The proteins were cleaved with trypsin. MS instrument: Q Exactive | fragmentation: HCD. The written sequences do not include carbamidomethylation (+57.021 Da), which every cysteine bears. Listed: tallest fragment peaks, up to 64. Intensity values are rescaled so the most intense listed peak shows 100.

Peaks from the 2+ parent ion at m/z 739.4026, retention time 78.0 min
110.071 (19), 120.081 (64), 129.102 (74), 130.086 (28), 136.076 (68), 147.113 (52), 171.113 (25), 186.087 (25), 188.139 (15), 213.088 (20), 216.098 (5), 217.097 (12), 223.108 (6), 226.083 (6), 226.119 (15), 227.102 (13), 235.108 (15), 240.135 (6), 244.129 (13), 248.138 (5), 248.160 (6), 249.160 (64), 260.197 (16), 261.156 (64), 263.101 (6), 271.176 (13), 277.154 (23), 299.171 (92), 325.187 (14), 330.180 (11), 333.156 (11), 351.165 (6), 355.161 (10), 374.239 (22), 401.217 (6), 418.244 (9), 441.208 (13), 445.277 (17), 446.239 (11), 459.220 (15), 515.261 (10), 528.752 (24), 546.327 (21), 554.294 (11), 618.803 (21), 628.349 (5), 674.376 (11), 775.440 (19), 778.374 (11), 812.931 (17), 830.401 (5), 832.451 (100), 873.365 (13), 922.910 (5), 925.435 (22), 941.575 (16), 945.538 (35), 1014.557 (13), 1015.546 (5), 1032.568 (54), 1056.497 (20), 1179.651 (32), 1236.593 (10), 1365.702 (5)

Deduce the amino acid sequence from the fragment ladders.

The precursor at m/z 739.4026 with charge 2+ has a neutral mass of 1476.791 Da.

The y-ion series, read from the C-terminus, with a start of 19.018 (water plus a proton):
y1 147.113: +128.095 = K
y2 261.156: +114.043 = N
y3 374.239: +113.083 = L/I
y4 445.277: +71.038 = A
y5 546.327: +101.050 = T
y ion 832.451: +286.124 = a gap that this step does not resolve
y ion 945.538: +113.087 = L/I
y ion 1032.568: +87.030 = S
Between the last y ion and the whole peptide (MH+): 445.23 = a gap that this step does not resolve

The b ions, taken from the N-terminus, build up from a proton (1.007):
b2 171.113: +170.106 = a gap (could be A + V, or G + L/I, in either order)
b3 299.171: +128.058 = Q
b4 446.239: +147.068 = F

The steps fix {170.106}QFSL{286.124}TALNK, where a mass stands for residues that they leave open. Read L as L or I.

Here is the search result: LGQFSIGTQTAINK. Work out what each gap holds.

LG accounts for the 170.106 gap (calc. 170.106).
GTQ accounts for the 286.124 gap (calc. 286.128).
Whole peptide: calculated 1476.794 Da, measured 1476.791.

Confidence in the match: 0.99
Peak labels:
* 120.08 = imm. F
* 129.10 = y1-H2O+
* 130.09 = y1-NH3+
* 147.11 = y1+
* 171.11 = b2+
* 186.09 = GQ internal
* 217.10 = FS-H2O internal
* 235.11 = FS internal
* 244.13 = y2-NH3+
* 261.16 = y2+
* 271.18 = a3+
* 299.17 = b3+
* 333.16 = GQF internal
* 374.24 = y3+
* 418.24 = a4+
* 445.28 = y4+
* 446.24 = b4+
* 515.26 = b5-H2O+
* 546.33 = y5+
* 628.35 = b6-H2O+
* 832.45 = y8+
* 945.54 = y9+
* 1014.56 = y10-H2O+
* 1015.55 = y10-NH3+
* 1032.57 = y10+